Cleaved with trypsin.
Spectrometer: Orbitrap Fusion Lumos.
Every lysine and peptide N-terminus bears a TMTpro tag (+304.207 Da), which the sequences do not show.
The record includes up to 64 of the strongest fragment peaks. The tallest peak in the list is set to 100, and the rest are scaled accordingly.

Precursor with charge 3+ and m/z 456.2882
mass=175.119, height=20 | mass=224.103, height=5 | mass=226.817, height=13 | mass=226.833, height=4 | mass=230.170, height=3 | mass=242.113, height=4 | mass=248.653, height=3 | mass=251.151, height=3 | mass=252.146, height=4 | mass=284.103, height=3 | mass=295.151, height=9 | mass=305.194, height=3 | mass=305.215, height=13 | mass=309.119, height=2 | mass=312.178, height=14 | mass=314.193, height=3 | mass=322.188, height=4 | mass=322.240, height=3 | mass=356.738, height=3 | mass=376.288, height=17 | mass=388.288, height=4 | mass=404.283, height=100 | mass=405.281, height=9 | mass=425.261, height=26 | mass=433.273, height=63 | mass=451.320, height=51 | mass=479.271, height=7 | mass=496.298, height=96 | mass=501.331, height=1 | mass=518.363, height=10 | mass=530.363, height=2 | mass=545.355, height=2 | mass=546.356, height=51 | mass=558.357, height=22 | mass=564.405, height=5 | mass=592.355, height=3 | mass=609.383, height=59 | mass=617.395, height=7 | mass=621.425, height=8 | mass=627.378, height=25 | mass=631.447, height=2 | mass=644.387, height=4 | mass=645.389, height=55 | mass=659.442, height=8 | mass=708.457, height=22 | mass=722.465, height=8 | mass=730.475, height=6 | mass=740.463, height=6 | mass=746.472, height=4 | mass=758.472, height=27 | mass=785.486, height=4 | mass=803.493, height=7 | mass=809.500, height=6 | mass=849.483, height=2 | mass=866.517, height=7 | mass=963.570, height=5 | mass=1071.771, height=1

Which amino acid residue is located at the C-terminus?
Arginine, symbol R.

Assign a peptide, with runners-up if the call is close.
VPGSLIALHR
Reliability: near certain, 99%

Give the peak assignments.
175.119: y1, 224.103: PGS-H2O internal, 242.113: PGS internal, 248.653: y4++, 251.151: LH internal, 295.151: y2-NH3, 305.194: y5++, 305.215: cleaved tag, 312.178: y2, 322.188: ALH internal, 376.288: a1, 404.283: b1, 425.261: y3, 479.271: y4-NH3, 496.298: y4, 501.331: b2, 530.363: a3, 558.357: b3, 592.355: y5-NH3, 609.383: y5, 617.395: a4, 627.378: b4-H2O, 645.389: b4, 722.465: y6, 730.475: a5, 740.463: b5-H2O, 758.472: b5, 809.500: y7, 866.517: y8, 963.570: y9

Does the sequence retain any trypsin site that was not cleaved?
No.

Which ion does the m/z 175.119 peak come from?
m/z 175.119: y1, the last residue (R), charge 1+.

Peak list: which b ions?
b1, b2, b3, b4 and b5.